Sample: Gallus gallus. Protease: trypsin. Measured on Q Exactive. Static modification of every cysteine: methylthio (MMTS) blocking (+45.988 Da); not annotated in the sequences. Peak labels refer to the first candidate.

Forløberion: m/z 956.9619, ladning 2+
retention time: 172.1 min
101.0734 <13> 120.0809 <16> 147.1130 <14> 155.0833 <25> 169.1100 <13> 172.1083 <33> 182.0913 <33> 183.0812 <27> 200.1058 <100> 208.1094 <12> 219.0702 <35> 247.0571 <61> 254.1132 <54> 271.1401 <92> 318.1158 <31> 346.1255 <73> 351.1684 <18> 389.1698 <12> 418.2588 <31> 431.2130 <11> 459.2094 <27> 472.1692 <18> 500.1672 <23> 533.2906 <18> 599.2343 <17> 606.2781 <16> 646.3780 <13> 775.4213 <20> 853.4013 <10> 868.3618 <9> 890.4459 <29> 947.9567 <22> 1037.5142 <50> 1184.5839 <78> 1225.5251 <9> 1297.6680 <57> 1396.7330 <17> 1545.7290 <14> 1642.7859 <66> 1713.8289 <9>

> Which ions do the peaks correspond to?
- 147.1130: y1
- 533.2906: y5
- 646.3780: y6
- 775.4213: y7
- 890.4459: y8
- 1037.5142: y9
- 1184.5839: y10
- 1297.6680: y11
- 1396.7330: y12
- 1545.7290: y13
- 1642.7859: y14
- 1713.8289: y15
- 200.1058: b2
- 271.1401: b3
- 182.0913: b2-H2O
- 254.1132: b3-NH3
- 351.1684: b4-NH3
- 500.1672: b5-NH3
- 599.2343: b6-NH3
- 172.1083: a2
- 947.9567: p-H2O^2
- 247.0571: int PC
- 346.1255: int PCV
- 459.2094: int PCVL
- 606.2781: int PCVLF
- 120.0809: imm. F

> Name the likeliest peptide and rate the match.
QAAPCVLFFDELDSIAK (confident)

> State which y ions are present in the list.
y1, y5, y6, y7, y8, y9, y10, y11, y12, y13, y14 and y15.

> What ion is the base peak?
The m/z 200.1058 peak is b2, meaning the first 2 residues (QA), charge 1+.

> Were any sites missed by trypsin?
None.